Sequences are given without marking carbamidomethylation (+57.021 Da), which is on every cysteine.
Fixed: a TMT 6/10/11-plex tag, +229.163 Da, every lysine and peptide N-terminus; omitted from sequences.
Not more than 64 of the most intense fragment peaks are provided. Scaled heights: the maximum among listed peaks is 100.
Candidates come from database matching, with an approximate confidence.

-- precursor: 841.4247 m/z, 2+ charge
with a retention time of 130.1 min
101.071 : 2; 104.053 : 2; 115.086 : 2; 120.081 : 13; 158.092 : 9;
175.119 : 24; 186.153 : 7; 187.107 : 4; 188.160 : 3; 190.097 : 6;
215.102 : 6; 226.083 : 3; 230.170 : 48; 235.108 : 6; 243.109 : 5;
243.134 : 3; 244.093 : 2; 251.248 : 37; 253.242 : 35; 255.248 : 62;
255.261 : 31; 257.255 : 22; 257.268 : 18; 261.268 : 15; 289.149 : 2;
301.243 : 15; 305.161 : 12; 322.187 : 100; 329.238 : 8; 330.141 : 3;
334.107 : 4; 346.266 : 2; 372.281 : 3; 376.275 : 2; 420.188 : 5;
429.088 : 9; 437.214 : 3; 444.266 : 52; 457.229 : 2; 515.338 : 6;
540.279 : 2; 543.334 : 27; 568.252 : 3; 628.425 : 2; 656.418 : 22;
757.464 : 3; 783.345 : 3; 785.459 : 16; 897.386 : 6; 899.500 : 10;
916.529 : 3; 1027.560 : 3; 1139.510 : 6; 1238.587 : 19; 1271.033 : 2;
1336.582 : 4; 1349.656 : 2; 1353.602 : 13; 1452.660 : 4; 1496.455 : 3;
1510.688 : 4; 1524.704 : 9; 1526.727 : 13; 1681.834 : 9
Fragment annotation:
y1 +R: 175.119
y2 +F: 322.187
y3 +D: 437.214
y4 +M: 568.252
y6 +QS: 783.345
y7 +N: 897.386
y9 +LE: 1139.510
y10 +V: 1238.587
y11 +D: 1353.602
b1 +V: 329.238
b2 +D: 444.266
b3 +V: 543.334
b4 +L: 656.418
b5 +E: 785.459
b6 +N: 899.500
b7 +Q: 1027.560
y1-NH3: 158.092
y2-NH3: 305.161
y3-NH3: 420.188
y11-NH3: 1336.582
a1: 301.243
a3: 515.338
a4: 628.425
a5: 757.464
precursor: 1681.834
int(DV-CO): 187.107
int(DV): 215.102
int(EN-H2O): 226.083
int(NQ): 243.109
int(LE): 243.134
int(EN): 244.093
int(NQS): 330.141
int(SMD): 334.107
int(DVLE): 457.229
imm Q: 101.071
imm M: 104.053
imm F: 120.081
whole tag: 230.170
Potential peptides:
1) VDVLENQSMDFR 0.99
Calculated monoisotopic mass: 1680.8344 Da | Precursor mass error: +0.3 ppm | Intensity explained: 61% | Protein: glutathione transferase (A0A3Q2D4A8) | Residues: 97-108 | Observed mass: 1680.835 Da

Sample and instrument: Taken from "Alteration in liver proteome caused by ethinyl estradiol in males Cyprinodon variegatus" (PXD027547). Species: Cyprinodon variegatus. Sample details: run type: fraction series; material: liver; sex: male; TMT mix: 5 ethinyl estradiol 100 ng/L pools and 5 solvent control (DMSO) pools; time: 7 days exposure. The digesting enzyme was trypsin. Data acquired on LTQ Orbitrap Elite.